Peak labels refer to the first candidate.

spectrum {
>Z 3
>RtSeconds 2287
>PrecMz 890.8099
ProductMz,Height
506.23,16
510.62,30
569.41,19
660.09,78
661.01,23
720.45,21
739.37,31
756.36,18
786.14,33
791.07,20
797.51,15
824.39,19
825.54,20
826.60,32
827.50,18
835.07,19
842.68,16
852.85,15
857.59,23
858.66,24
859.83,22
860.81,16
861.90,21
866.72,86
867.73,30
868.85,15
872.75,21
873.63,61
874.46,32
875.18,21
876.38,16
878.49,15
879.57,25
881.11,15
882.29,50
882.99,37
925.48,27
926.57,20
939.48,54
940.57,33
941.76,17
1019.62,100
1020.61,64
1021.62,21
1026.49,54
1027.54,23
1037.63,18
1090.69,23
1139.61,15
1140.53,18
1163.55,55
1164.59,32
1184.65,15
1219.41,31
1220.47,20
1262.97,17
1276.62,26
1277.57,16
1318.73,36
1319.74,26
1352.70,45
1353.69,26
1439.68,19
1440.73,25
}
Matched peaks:
569.41: b(5)
660.09: y(13)^2+
791.07: b(16)^2+
824.39: b(8)
825.54: y(8)
826.60: b(17)^2+
857.59: y(18)-18^2+
866.72: y(18)^2+
875.18: b(18)^2+
939.48: b(9)
940.57: b(9) 13C
1019.62: y(10)
1020.61: y(10) 13C
1026.49: b(10)
1027.54: b(10) 13C
1090.69: y(11)
1184.65: b(12)
1219.41: b(25)^2+
1262.97: b(26)^2+
1318.73: y(13)
1319.74: y(13) 13C
1352.70: b(14)
1353.69: b(14) 13C
Best hit: IVAERPGTN(deam)STGPAPMAPPRAPGPLSK (prob. 90%)
Monoisotopic mass: 2669.3959 Da
Matched intensity: 47%
Bonds covered: 12 of 26
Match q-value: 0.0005
Source protein: Transcription intermediary factor 1-beta (TRIM28, Q13263)
Position in protein: 408-434
Protein's organism: Homo sapiens
Precursor neutral mass: 2669.408 Da

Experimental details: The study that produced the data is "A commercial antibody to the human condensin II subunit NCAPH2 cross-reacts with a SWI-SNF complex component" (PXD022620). Source species: Homo sapiens. Recorded for this sample: extract: on-bead tryptic digest of immunoprecipitate; method: Orbitrap Fusion Lumos, 50 cm C18 column. Digestion was done with trypsin. Ions fragmented via CID. Fragment masses are of low resolution, good to about 0.5 m/z.